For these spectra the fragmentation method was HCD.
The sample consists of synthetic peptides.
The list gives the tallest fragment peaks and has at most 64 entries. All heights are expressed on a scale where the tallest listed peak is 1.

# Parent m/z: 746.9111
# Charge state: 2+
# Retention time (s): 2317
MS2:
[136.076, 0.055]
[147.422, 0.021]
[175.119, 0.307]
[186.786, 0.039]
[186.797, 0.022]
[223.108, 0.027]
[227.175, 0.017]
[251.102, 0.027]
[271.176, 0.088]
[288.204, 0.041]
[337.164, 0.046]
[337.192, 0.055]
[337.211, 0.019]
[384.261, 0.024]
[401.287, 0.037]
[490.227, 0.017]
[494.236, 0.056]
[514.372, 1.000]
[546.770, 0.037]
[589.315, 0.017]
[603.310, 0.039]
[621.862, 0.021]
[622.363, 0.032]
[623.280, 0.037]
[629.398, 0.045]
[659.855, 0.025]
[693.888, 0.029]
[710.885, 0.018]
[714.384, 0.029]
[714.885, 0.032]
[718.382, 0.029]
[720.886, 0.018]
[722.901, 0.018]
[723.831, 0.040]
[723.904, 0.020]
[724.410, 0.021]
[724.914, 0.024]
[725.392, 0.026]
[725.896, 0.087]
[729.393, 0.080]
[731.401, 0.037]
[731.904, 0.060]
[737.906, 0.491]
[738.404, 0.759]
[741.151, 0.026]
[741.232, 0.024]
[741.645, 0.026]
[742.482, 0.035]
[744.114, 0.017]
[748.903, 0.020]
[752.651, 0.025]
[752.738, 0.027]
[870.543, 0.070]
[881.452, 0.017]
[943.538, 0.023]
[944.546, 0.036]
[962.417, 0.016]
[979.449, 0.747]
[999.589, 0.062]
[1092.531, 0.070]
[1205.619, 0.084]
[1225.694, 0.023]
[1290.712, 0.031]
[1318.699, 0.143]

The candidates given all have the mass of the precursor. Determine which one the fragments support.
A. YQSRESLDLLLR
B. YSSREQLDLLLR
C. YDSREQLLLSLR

B: YSSREQLDLLLR. Matches (b and y ions) = 14 for A, 20 for B and 6 for C.

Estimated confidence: 99%
Annotated peaks: 136.076 [Imm-Y]; 175.119 [y1+]; 223.108 [a2+]; 227.175 [LL internal]; 251.102 [b2+]; 271.176 [y2-NH3+]; 288.204 [y2+]; 384.261 [y3-NH3+]; 401.287 [y3+]; 490.227 [b8++]; 494.236 [b4+]; 514.372 [y4+]; 546.770 [b9++]; 603.310 [b10++]; 621.862 [y10++]; 622.363 [y10++ isotope]; 623.280 [b5+]; 629.398 [y5+]; 659.855 [b11++]; 737.906 [precursor-H2O++]; 738.404 [precursor-NH3++]; 742.482 [y6+]; 870.543 [y7+]; 962.417 [b8-NH3+]; 979.449 [b8+]; 999.589 [y8+]; 1092.531 [b9+]; 1205.619 [b10+]; 1225.694 [y10-NH3+]; 1290.712 [a11+]; 1318.699 [b11+]